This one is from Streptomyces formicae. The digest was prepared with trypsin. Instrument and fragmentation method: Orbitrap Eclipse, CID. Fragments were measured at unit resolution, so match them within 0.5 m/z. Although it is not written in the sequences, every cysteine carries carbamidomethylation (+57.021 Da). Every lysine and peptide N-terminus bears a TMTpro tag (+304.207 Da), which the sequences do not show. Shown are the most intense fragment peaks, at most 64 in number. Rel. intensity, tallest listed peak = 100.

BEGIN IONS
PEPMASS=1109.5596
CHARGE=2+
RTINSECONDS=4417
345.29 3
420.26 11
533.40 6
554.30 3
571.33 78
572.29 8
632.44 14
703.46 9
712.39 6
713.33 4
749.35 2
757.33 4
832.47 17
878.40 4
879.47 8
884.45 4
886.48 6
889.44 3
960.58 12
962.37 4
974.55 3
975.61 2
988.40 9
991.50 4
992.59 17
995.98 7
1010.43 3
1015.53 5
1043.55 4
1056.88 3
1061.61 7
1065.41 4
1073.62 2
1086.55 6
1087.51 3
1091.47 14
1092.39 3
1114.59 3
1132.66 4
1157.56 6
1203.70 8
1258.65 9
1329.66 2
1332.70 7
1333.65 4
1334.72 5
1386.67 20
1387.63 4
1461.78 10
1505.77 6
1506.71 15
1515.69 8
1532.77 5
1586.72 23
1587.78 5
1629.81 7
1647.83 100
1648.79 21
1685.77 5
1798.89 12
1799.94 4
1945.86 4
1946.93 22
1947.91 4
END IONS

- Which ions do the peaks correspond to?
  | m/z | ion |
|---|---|
| 345.29 | y3+ |
| 420.26 | b1+ |
| 533.40 | b2+ |
| 554.30 | y5-NH3+ |
| 571.33 | y5+ |
| 572.29 | y5+ isotope |
| 632.44 | b3+ |
| 703.46 | b4+ |
| 749.35 | y15-H2O++ |
| 757.33 | y7+ |
| 832.47 | b5+ |
| 886.48 | y8+ |
| 889.44 | b6+ |
| 960.58 | b7+ |
| 1015.53 | y9+ |
| 1043.55 | b8-H2O+ |
| 1061.61 | b8+ |
| 1086.55 | y10+ |
| 1087.51 | y10+ isotope |
| 1114.59 | b9-H2O+ |
| 1132.66 | b9+ |
| 1157.56 | y11+ |
| 1203.70 | b10+ |
| 1258.65 | y12+ |
| 1329.66 | y13+ |
| 1332.70 | b11+ |
| 1333.65 | b11+ isotope |
| 1386.67 | y14+ |
| 1387.63 | y14+ isotope |
| 1461.78 | b12+ |
| 1515.69 | y15+ |
| 1532.77 | b13+ |
| 1586.72 | y16+ |
| 1587.78 | y16+ isotope |
| 1629.81 | b14-H2O+ |
| 1647.83 | b14+ |
| 1648.79 | b14+ isotope |
| 1685.77 | y17+ |
| 1798.89 | y18+ |
| 1799.94 | y18+ isotope |

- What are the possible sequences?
  1. DLVAEGATAAEEADPEVAR [almost certain, 99%]